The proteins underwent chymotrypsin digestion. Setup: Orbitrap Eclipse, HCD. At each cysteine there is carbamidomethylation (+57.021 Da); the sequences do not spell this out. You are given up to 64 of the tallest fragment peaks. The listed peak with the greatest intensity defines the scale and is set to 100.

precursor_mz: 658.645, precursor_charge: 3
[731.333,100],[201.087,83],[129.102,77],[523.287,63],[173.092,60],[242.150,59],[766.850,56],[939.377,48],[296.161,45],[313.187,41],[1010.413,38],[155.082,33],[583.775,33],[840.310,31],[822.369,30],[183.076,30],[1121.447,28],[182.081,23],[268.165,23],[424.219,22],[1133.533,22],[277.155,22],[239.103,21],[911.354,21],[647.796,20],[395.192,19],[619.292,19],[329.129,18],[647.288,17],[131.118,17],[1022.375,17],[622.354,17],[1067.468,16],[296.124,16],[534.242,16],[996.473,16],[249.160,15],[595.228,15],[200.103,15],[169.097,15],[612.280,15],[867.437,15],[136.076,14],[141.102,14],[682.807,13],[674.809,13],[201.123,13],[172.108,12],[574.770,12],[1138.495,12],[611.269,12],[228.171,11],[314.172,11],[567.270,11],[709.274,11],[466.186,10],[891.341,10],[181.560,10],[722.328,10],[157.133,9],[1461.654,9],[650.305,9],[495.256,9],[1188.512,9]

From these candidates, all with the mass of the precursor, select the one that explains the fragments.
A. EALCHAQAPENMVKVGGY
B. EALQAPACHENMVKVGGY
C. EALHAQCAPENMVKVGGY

EALQAPACHENMVKVGGY, candidate B.

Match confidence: firm, 99%
Assignments: 136.08 is Imm-Y | 141.10 is int(AP-CO) | 169.10 is int(AP) | 172.11 is int(QA-CO) | 173.09 is a2 | 182.08 is y1 | 183.08 is b2-H2O | 200.10 is int(QA) | 201.09 is b2 | 228.17 is int(VK) | 239.10 is y2 | 242.15 is int(LQ) | 296.12 is y3 | 296.16 is b3-H2O | 313.19 is int(ALQ) | 314.17 is b3 | 329.13 is int(PAC) | 395.19 is y4 | 424.22 is b4-H2O | 466.19 is int(PACH) | 495.26 is b5-H2O | 523.29 is y5 | 567.27 is y10++ | 595.23 is int(PACHE) | 611.27 is b11++ | 622.35 is y6 | 647.29 is y11++ | 682.81 is y12++ | 709.27 is int(PACHEN) | 722.33 is y13-H2O++ | 731.33 is y13++ | 766.85 is y14++ | 822.37 is y15-NH3++ | 867.44 is y8 | 996.47 is y9 | 1133.53 is y10 | 1461.65 is y13